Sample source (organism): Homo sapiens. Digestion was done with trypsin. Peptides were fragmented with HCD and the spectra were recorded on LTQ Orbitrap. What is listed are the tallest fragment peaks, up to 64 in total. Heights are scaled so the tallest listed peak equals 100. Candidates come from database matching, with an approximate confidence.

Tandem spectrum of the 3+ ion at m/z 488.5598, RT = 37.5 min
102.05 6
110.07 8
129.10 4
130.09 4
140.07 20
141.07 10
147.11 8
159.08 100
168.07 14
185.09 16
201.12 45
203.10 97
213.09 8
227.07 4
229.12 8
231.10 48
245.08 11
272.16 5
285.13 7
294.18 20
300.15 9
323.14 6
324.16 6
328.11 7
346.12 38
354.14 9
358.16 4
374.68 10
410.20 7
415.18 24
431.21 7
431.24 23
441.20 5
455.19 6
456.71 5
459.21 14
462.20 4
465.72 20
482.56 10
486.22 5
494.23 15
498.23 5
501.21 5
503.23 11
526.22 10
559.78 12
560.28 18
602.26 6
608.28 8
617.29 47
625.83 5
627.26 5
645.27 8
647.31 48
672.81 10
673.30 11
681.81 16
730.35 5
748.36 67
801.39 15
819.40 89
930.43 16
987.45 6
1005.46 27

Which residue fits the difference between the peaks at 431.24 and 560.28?
For a gap of 129.04, the match is glutamate (E), with residue mass 129.04.

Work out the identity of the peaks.
147.11: y1, 294.18: y2, 431.24: y3, 560.28: y4, 647.31: y5, 324.16: y5++, 748.36: y6, 374.68: y6++, 819.40: y7, 410.20: y7++, 1005.46: y8, 503.23: y8++, 559.78: y9++, 617.29: y10++, 681.81: y11++, 231.10: b2, 346.12: b3, 459.21: b4, 645.27: b5, 129.10: y1-H2O, 130.09: y1-NH3, 730.35: y6-H2O, 801.39: y7-H2O, 987.45: y8-H2O, 494.23: y8-H2O++, 608.28: y10-H2O++, 672.81: y11-H2O++, 673.30: y11-NH3++, 213.09: b2-H2O, 328.11: b3-H2O, 441.20: b4-H2O, 627.26: b5-H2O, 203.10: a2, 431.21: a4, 482.56: precursor-H2O+++, 201.12: int(DL-CO), 227.07: int(ED-H2O), 229.12: int(DL), 245.08: int(ED), 272.16: int(LE(+57.02)-CO), 285.13: int(HF), 300.15: int(LE(+57.02)), 354.14: int(SEH), 358.16: int(EDL), 415.18: int(DLE(+57.02)), 455.19: int(TSEH), 486.22: int(DLE(+57.02)A), 501.21: int(SEHF), 102.05: Imm-E, 110.07: Imm-H

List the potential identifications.
TEDLE(+57.02)ATSEHFK
Confidence in the match: 90%

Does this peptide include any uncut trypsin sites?
Zero.